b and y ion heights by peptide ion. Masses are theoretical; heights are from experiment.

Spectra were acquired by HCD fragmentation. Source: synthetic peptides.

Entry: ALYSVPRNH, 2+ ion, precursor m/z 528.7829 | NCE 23
156.077 ... 44 [y1], 185.128 ... 18 [b2], 348.192 ... 10 [b3], 435.224 ... 9 [b4], 436.722 ... 67 [y7 2+], 493.264 ... 12 [y8 2+],
523.274 ... 100 [y4], 534.292 ... 7 [b5], 622.342 ... 13 [y5], 709.374 ... 45 [y6], 872.437 ... 43 [y7], 901.489 ... 11 [b8]

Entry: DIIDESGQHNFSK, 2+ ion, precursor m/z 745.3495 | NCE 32
147.113 ... 18 [y1], 229.118 ... 100 [b2], 234.145 ... 22 [y2], 342.202 ... 11 [b3], 381.213 ... 10 [y3], 409.201 ... 1 [y7 2+],
452.717 ... 7 [y8 2+], 457.229 ... 8 [b4], 495.256 ... 22 [y4], 517.239 ... 11 [y9 2+], 574.752 ... 26 [y10 2+], 586.272 ... 4 [b5],
631.294 ... 41 [y11 2+], 632.315 ... 29 [y5], 687.836 ... 3 [y12 2+], 760.374 ... 6 [y6], 817.395 ... 24 [y7], 904.427 ... 47 [y8],
995.443 ... 4 [b9], 1033.470 ... 30 [y9], 1109.486 ... 5 [b10], 1148.497 ... 100 [y10], 1256.554 ... 5 [b11], 1261.581 ... 31 [y11],
1343.586 ... 2 [b12]

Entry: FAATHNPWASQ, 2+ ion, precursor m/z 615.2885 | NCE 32
147.076 ... 100 [y1], 234.108 ... 93 [y2], 305.146 ... 5 [y3], 491.225 ... 5 [y4], 528.257 ... 21 [b5], 588.278 ... 11 [y5],
642.299 ... 74 [b6], 739.352 ... 12 [b7], 925.432 ... 17 [b8], 996.469 ... 22 [b9], 1083.501 ... 5 [b10]

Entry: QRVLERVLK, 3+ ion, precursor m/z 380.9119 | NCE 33
147.113 ... 34 [y1], 192.621 ... 1 [b3 2+], 260.197 ... 9 [y2], 285.167 ... 11 [b2], 379.250 ... 8 [y6 2+], 384.235 ... 10 [b3],
391.735 ... 100 [b6 2+], 441.269 ... 24 [b7 2+], 497.319 ... 7 [b4], 497.811 ... 14 [b8 2+], 515.366 ... 2 [y4], 626.362 ... 11 [b5],
644.409 ... 8 [y5], 757.493 ... 3 [y6]

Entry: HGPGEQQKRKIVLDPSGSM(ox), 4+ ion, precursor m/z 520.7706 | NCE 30
166.053 ... 100 [y1], 195.088 ... 28 [b2], 253.085 ... 36 [y2], 310.107 ... 9 [y3], 420.570 ... 4 [b11 3+], 453.593 ... 17 [b12 3+],
478.204 ... 8 [b5], 491.288 ... 26 [b13 3+], 494.192 ... 9 [y5], 529.630 ... 87 [b14 3+], 561.981 ... 11 [b15 3+], 590.992 ... 38 [b16 3+],
609.999 ... 91 [b17 3+], 630.352 ... 6 [b11 2+], 639.010 ... 100 [b18 3+], 679.886 ... 6 [b12 2+], 736.428 ... 9 [b13 2+], 793.942 ... 51 [b14 2+],
866.457 ... 6 [y15 2+], 914.495 ... 4 [b17 2+]

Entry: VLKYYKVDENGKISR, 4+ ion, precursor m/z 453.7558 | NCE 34
175.119 ... 23 [y1], 188.121 ... 1 [y3 2+], 213.160 ... 14 [b2], 252.169 ... 7 [y4 2+], 262.151 ... 51 [y2], 280.679 ... 22 [y5 2+],
337.701 ... 16 [y6 2+], 341.255 ... 2 [b3], 375.235 ... 100 [y3], 382.547 ... 5 [y10 3+], 398.242 ... 1 [b6 2+], 402.222 ... 17 [y7 2+],
436.902 ... 4 [y11 3+], 437.231 ... 7 [b11 3+], 459.736 ... 41 [y8 2+], 491.256 ... 14 [y12 3+], 503.330 ... 16 [y4], 504.318 ... 12 [b4],
509.270 ... 41 [y9 2+], 533.954 ... 49 [y13 3+], 560.352 ... 46 [y5], 571.649 ... 21 [y14 3+], 573.317 ... 66 [y10 2+], 654.849 ... 41 [y11 2+],
655.343 ... 33 [b11 2+], 667.381 ... 4 [b5], 674.394 ... 24 [y6], 736.381 ... 51 [y12 2+], 795.476 ... 2 [b6], 800.428 ... 6 [y13 2+],
803.437 ... 19 [y7], 918.464 ... 41 [y8], 1017.532 ... 34 [y9], 1145.627 ... 9 [y10], 1308.691 ... 2 [y11], 1309.679 ... 1 [b11]

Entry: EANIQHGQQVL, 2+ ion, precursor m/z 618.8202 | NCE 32
132.102 ... 49 [y1], 201.087 ... 22 [b2], 231.170 ... 48 [y2], 315.130 ... 29 [b3], 428.214 ... 16 [b4], 439.709 ... 16 [b8 2+],
503.739 ... 27 [b9 2+], 693.331 ... 13 [b6], 750.353 ... 18 [b7], 878.411 ... 80 [b8], 1006.470 ... 100 [b9], 1036.553 ... 18 [y9],
1105.538 ... 16 [b10]

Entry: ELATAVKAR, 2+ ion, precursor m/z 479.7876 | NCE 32
175.119 ... 21 [y1], 237.163 ... 3 [y4 2+], 243.134 ... 27 [b2], 246.156 ... 11 [y2], 272.682 ... 8 [y5 2+], 314.171 ... 4 [b3],
323.206 ... 25 [y6 2+], 358.724 ... 25 [y7 2+], 374.251 ... 29 [y3], 415.219 ... 2 [b4], 415.266 ... 10 [y8 2+], 473.319 ... 41 [y4],
544.357 ... 58 [y5], 645.404 ... 69 [y6], 716.441 ... 100 [y7], 829.525 ... 2 [y8]

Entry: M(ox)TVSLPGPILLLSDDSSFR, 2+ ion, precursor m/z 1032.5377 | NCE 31
175.119 ... 2 [y1], 249.090 ... 35 [b2], 348.159 ... 27 [b3], 435.191 ... 9 [b4], 496.251 ... 15 [y4], 548.275 ... 2 [b5],
611.278 ... 10 [y5], 681.867 ... 2 [y12 2+], 726.305 ... 3 [y6], 758.904 ... 10 [y14 2+], 813.337 ... 12 [y7], 815.446 ... 3 [y15 2+],
926.421 ... 9 [y8], 1039.505 ... 10 [y9], 1152.589 ... 7 [y10], 1265.674 ... 1 [y11], 1362.726 ... 6 [y12], 1419.748 ... 8 [y13],
1516.801 ... 100 [y14], 1629.885 ... 4 [y15], 1716.917 ... 8 [y16]

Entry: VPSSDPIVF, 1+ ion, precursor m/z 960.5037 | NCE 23
197.128 ... 2 [b2], 265.155 ... 2 [y2], 475.292 ... 35 [y4], 486.219 ... 43 [b5], 583.272 ... 4 [b6], 590.318 ... 3 [y5],
677.350 ... 2 [y6], 696.356 ... 50 [b7], 764.383 ... 2 [y7], 795.425 ... 100 [b8], 861.435 ... 10 [y8]

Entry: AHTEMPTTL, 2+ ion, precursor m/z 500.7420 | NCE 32
132.102 ... 54 [y1], 209.103 ... 65 [b2], 233.150 ... 62 [y2], 310.151 ... 21 [b3], 334.197 ... 1 [y3], 384.671 ... 2 [b7 2+],
431.250 ... 8 [y4], 439.194 ... 60 [b4], 465.223 ... 1 [y8 2+], 570.234 ... 100 [b5], 667.287 ... 5 [b6], 768.334 ... 9 [b7]